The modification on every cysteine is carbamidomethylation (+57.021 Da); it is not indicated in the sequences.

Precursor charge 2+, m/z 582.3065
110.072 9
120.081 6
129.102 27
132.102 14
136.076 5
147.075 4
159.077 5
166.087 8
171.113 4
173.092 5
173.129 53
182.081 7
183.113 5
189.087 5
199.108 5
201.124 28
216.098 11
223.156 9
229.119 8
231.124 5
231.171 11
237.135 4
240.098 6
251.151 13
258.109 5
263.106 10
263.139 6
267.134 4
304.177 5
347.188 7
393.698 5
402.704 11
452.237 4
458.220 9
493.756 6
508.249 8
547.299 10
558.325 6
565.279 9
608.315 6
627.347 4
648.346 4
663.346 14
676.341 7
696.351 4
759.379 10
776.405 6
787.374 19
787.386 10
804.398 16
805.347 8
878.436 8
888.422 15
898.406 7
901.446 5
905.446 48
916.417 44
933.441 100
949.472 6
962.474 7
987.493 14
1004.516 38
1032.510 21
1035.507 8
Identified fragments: 933.441 [b7], 905.446 [a7], 916.417 [b7-NH3], 1004.516 [a8], 1032.510 [b8], 787.374 [b6-NH3], 804.398 [b6], 132.102 [y1], 402.704 [b6(2+)], 231.171 [y2], 547.299 [b4], 458.220 [b7-H2O(2+)], 1035.507 [y8], 508.249 [b8-NH3(2+)], 676.341 [b5], 776.405 [a6], 120.081 [immonium F], 393.698 [b6-H2O(2+)], 648.346 [a5]
ID: KFRDEQEVL
Estimated confidence: 99%
Alternatives: none
Calculated monoisotopic mass: 1162.5982 Da
Mass error: +0.2 ppm
Taxon: Caenorhabditis elegans
Cleavage: one end was not made by the enzyme

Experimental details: The analysed material came from Caenorhabditis elegans. Experimental condition: strain: syp-4::ha(ie29); gfp::cosa-1(meIs8); genotype: HA-tagged SYP-4, GFP-tagged COSA-1; material: meiotic nuclei from germline; time: young adult (48 hours after L1); medium: peptone-enriched nematode growth medium with E. coli OP50; treatment: bait: anti-HA antibody (SYP-4::HA); extract: anti-HA immunoprecipitation, in-gel digestion. Proteins were digested with chymotrypsin.